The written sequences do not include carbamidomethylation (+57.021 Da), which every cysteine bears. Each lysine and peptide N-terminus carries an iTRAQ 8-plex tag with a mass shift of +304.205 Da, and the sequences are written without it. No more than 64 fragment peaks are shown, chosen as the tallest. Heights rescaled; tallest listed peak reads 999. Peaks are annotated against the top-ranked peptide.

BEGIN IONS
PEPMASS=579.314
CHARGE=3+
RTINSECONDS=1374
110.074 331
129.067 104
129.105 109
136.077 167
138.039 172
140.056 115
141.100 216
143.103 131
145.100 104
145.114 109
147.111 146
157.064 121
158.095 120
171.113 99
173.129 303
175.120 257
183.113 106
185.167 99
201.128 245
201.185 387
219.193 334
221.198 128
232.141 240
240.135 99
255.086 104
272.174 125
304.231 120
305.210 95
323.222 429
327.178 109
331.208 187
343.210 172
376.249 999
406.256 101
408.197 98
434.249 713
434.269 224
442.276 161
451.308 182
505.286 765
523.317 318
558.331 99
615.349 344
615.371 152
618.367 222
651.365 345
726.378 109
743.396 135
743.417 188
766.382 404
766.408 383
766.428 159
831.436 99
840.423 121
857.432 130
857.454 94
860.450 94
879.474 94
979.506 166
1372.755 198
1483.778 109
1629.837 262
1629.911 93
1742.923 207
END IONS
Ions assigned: 175.120 y1+, 232.141 y2+, 331.208 y3+, 558.331 y5+, 615.349 y6+, 743.417 y7+, 857.454 y8+, 376.249 b1+, 523.317 b2+, 651.365 b3+, 766.408 b4+, 879.474 b5+, 158.095 y1-NH3+, 726.378 y7-NH3+, 840.423 y8-NH3+, 305.210 tag ion
Candidate: AFQDLNQGNIVGR (secure, 99%)
Modified residues: only the fixed ones; Chemical formula: C68[13C]7H122N23[15N]O23; Intensity explained: 30%; Observed mass: 1734.920 Da

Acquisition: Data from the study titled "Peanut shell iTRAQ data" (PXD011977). The material is from Arachis hypogaea. Proteolysis: trypsin. The measurements were made on TripleTOF 5600.